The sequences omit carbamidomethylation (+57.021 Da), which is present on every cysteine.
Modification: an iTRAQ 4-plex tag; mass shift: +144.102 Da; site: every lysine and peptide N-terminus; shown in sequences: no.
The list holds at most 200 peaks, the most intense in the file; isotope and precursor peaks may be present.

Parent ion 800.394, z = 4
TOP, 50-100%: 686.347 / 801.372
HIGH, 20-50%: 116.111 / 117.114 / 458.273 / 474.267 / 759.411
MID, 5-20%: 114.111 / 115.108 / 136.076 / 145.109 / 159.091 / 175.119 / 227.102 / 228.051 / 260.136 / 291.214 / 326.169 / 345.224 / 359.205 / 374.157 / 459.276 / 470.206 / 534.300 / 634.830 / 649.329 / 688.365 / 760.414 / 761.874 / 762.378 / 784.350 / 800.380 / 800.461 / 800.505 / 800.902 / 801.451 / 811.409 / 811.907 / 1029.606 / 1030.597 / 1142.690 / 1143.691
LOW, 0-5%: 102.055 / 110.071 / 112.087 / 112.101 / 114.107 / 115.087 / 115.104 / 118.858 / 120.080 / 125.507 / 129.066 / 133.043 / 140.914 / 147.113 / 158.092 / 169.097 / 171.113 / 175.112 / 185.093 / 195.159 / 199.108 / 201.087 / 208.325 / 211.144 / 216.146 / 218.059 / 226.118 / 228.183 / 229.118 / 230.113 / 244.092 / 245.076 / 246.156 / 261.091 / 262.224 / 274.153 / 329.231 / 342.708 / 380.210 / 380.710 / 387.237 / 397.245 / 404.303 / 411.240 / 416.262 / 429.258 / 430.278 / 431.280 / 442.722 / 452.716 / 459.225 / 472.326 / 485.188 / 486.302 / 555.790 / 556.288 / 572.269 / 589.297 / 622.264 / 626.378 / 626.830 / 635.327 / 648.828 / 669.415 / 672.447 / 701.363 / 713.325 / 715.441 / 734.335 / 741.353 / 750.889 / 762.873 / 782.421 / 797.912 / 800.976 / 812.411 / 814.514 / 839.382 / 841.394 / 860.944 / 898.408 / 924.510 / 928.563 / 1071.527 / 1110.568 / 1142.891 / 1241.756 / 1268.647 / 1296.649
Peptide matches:
1. ETNKYEGWPEVVEMEGCIPQKQD (90%)
Molecular formula: C131[13C]9H216N33[15N]3O45S2 | Bond coverage: 9 of 22 | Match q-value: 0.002 | Protein: Protein FAM3C (Fam3c, Q91VU0) | Taxon: Mus musculus | Observed mass: 3197.547 Da
Fragment assignments: 102.055 immonium E | 114.107 reporter | 114.111 reporter | 115.104 reporter | 115.108 reporter | 116.111 reporter | 117.114 reporter | 133.043 immonium C(cam) | 136.076 immonium Y | 145.109 cleaved tag | 159.091 immonium W | 244.092 y_2-H2O | 245.076 y_2-NH3 | 246.156 a_1 | 274.153 b_1 | 380.210 y_5++ | 380.710 y_5++ 13C | 534.300 y_3 | 555.790 b_7++ | 556.288 b_7++ 13C | 648.828 b_8++ | 649.329 b_8++ 13C | 759.411 y_5 | 760.414 y_5 13C | 761.874 b_10++ | 762.378 b_10++ 13C | 762.873 b_10++ 13C2 | 811.409 b_11++ | 811.907 b_11++ 13C | 812.411 b_11++ 13C2 | 860.944 b_12++ | 924.510 b_5 | 1110.568 b_7 | 1268.647 a_8 | 1296.649 b_8

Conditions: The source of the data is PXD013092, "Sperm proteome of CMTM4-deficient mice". This sample is of Mus musculus origin. Conditions of this sample: material: sperm; itraq mix: Cmtm4 knockout and wild type. The peptides result from digestion with trypsin. Data acquired on Q Exactive.